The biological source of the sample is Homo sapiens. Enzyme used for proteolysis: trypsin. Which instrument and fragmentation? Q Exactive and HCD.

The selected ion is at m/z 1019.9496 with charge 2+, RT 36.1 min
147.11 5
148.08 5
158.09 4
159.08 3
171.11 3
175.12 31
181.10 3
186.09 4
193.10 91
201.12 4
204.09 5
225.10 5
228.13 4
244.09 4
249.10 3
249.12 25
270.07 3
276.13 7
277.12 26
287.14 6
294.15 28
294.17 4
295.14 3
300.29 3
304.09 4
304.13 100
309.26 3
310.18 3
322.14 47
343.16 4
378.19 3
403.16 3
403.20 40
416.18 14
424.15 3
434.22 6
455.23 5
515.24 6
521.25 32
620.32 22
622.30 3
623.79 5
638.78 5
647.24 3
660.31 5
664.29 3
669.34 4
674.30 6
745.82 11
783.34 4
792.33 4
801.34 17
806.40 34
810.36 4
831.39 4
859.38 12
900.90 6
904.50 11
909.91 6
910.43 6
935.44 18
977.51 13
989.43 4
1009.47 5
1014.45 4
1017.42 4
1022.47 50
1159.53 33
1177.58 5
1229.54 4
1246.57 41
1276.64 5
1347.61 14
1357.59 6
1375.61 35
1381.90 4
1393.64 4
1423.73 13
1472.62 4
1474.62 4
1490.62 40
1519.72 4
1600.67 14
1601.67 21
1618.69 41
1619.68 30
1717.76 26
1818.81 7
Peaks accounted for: y1 175.12, y3 434.22, y4 521.25, y5 620.32, y6 806.40, y7 935.44, y8 1022.47, y9 1159.53, y10 1246.57, y10 2+ 623.79, y11 1375.61, y12 1490.62, y12 2+ 745.82, y13 1618.69, y14 1717.76, y14 2+ 859.38, y15 1818.81, y15 2+ 909.91, b2 322.14, b5 664.29, b8 1017.42, y1-NH3 158.09, y10-NH3 1229.54, y11-H2O 1357.59, y12-H2O 1472.62, y13-H2O 1600.67, y13-NH3 1601.67, y13-NH3 2+ 801.34, y15-H2O 2+ 900.90, b2-H2O 304.13, b3-H2O 403.20, a1 193.10, a2 294.15, a8 989.43, internal-TV 201.12, internal-SH 225.10, internal-VQ 228.13, internal-QD 244.09, internal-SEW 403.16
Match: [Carbamidomethyl]-YTVQDESHSEWVSC[Carbamidomethyl]VR (confidence 90%)
Modified residues: carbamidomethylation on the N-terminus and carbamidomethylation on C14
Elemental formula: C86H127N25O31S
Precursor mass error: -0.2 ppm
Matched intensity: 73%
From protein: Small ribosomal subunit protein RACK1 (RACK1, P63244)
Species: Homo sapiens
Observed mass: 2037.885 Da
Order not fixed by the main ion series: C14-V15